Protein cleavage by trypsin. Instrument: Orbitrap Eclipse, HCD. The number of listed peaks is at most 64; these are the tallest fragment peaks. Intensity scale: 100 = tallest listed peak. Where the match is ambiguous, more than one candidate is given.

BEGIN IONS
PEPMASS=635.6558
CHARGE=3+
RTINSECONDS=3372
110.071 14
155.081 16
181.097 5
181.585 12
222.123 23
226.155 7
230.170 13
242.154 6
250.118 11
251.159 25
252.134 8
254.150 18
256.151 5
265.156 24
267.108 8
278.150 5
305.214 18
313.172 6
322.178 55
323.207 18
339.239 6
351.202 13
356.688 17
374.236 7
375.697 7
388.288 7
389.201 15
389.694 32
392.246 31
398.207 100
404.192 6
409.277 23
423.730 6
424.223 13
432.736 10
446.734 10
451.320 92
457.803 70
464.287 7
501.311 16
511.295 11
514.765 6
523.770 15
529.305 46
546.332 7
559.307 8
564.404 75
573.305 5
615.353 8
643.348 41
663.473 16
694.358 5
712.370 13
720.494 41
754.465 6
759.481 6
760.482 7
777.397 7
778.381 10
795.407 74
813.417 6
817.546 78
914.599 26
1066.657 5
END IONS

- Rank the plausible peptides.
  {"(+304.21)-SHNS(+79.97)T(+79.97)PPGVIK(+304.21)": "99%"}

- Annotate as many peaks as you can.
  immonium H 110.071
internal PG 155.081
internal PPG 252.134
internal PGV 254.150
b2-H2O++ 256.151
b2++ 265.156
intact tag 305.214
b3-H2O++ 313.172
b3++ 322.178
internal PPGV 351.202
b4-H3PO4++ 356.688
b1 392.246
y5++ 409.277
y1 451.320
y6++ 457.803
internal PPGVI 464.287
a2 501.311
b2-H2O 511.295
b2 529.305
y2 564.404
a3 615.353
b3 643.348
y3 663.473
b4-H3PO4 712.370
y4 720.494
y5 817.546
y6 914.599

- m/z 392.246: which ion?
  The peak at m/z 392.246 is assigned to b1, which represents the first residue (S), charge 1+.

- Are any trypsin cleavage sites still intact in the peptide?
  There are none.

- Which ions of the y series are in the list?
  y1, y2, y3, y4, y5 and y6.

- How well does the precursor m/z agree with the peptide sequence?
  The theoretical value, m/z 635.6558, yields a relative error of 0.0 ppm.